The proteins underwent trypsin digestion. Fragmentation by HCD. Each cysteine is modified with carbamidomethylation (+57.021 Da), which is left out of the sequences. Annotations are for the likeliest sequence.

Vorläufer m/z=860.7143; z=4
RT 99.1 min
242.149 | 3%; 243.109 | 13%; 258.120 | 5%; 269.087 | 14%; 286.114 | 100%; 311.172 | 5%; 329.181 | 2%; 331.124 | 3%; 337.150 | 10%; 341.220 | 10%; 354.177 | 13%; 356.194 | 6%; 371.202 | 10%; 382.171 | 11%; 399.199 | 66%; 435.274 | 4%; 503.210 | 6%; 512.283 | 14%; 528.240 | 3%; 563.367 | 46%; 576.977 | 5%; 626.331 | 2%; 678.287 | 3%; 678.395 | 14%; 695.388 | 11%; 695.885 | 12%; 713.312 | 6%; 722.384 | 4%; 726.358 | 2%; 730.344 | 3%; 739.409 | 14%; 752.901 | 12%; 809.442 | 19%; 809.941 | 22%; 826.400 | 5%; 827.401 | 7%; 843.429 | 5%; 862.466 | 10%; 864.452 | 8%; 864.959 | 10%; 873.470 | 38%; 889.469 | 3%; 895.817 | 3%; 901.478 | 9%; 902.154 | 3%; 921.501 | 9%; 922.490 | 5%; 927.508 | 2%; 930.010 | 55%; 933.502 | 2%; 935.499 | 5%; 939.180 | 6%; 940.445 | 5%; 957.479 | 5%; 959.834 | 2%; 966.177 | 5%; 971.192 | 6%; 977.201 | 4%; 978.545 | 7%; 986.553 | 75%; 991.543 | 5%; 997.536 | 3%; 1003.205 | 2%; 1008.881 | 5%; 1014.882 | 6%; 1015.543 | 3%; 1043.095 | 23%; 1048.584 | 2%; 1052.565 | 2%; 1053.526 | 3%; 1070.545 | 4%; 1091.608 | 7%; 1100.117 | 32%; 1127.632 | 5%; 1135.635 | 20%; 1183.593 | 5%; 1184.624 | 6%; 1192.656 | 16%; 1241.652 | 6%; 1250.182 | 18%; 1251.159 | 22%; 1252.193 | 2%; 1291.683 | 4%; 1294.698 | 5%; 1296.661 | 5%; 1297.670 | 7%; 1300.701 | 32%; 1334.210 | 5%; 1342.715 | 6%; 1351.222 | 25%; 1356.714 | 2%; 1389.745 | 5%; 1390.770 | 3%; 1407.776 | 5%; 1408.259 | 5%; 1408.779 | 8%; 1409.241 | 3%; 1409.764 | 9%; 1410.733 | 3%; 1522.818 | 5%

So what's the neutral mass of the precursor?
Taking the proton mass 1.00728 off the m/z and then multiplying by 4 gives 3438.828 Da.

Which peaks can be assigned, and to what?
563.367 is y4, 678.395 is y5, 864.452 is y7, 935.499 is y8, 1048.584 is y9, 1389.745 is y12, 695.388 is y12^2, 752.901 is y13^2, 809.442 is y14^2, 873.470 is y15^2, 930.010 is y16^2, 986.553 is y17^2, 1043.095 is y18^2, 1100.117 is y19^2, 1135.635 is y20^2, 1192.656 is y21^2, 1250.182 is y22^2, 1300.701 is y23^2, 1351.222 is y24^2, 1407.776 is y25^2, 286.114 is b2, 399.199 is b3, 512.283 is b4, 626.331 is b5, 739.409 is b6, 864.959 is y15-NH3^2, 921.501 is y16-NH3^2, 1091.608 is y19-NH3^2, 1241.652 is y22-NH3^2, 1291.683 is y23-H2O^2, 1342.715 is y24-NH3^2, 269.087 is b2-NH3, 382.171 is b3-NH3, 722.384 is b6-NH3, 258.120 is a2, 371.202 is a3, 242.149 is internal QI, 311.172 is internal NLT-H2O, 329.181 is internal NLT, 331.124 is internal TDN, 341.220 is internal ILN, 695.885 is y12^2 13C, 809.941 is y14^2 13C

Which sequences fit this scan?
- (carb)-NQILNLTTDNANILLQIDNARLAADDFRLK	almost certain

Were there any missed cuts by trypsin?
The enzyme failed to cut after R21 and R28, giving a count of 2.

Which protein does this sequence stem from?
Keratin, type I cytoskeletal 10 (KRT10, P13645), residues 208 to 237.

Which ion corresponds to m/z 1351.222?
m/z 1351.222, ion y24^2, the last 24 residues (TTDNANILLQIDNARLAADDFRLK), charge 2+.